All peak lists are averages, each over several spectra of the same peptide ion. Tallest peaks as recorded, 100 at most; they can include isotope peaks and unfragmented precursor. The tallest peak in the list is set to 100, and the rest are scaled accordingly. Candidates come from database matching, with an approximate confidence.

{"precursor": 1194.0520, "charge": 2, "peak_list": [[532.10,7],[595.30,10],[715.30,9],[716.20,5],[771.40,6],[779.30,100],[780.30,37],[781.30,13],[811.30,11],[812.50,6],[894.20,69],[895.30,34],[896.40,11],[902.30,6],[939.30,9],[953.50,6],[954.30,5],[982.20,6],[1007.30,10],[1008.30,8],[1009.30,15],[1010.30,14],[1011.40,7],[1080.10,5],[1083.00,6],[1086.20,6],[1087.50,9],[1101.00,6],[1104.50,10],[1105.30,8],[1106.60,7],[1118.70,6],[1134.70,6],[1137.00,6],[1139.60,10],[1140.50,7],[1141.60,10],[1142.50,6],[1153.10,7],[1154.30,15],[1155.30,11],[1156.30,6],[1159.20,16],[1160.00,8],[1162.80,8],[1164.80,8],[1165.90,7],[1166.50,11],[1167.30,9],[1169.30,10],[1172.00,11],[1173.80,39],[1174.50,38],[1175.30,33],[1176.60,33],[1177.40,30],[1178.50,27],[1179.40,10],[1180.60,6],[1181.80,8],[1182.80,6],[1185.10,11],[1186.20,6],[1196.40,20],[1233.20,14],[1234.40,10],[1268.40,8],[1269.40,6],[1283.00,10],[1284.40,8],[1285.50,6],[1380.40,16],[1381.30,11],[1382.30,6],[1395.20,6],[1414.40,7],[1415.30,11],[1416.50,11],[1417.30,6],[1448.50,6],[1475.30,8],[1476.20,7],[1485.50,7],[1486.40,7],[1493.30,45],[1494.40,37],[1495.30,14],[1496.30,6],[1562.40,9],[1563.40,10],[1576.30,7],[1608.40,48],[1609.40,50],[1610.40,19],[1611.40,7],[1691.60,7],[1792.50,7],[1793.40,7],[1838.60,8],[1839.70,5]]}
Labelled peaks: 779.30 y_7; 894.20 y_8 +D; 1007.30 y_9 +L; 1154.30 y_10 +F; 1414.40 y_12 +ME; 1485.50 y_13 +A; 1087.50 y_19^2; 902.30 b_8; 1104.50 b_10 +AM; 1233.20 b_11 +E; 1380.40 b_12 +F; 1493.30 b_13 +L; 1608.40 b_14 +D; 1792.50 b_16 +PS; 1086.20 b_10-H2O; 1185.10 precursor-H2O^2; 780.30 y_7+i; 895.30 y_8+i; 1008.30 y_9+i; 1105.30 b_10+i; 1155.30 y_10+i; 1381.30 b_12+i; 1486.40 y_13+i; 1494.40 b_13+i; 1609.40 b_14+i; 1793.40 b_16+i
Proposed peptides:
1. VNPVEYSIAMEFLDPSGPM(ox)M(ox)K: 90%
Mods: oxidation on M19 and oxidation on M20
Formula: C105H163N23O34S3
Monoisotopic mass: 2386.0895 Da
Order taken from the database: V1-N2, P3-I8, P15-S16, G17-K21

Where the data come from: The biological material was derived from Rattus norvegicus. Dissociation method: CID. The fragment scans are low resolution (about ±0.5 m/z).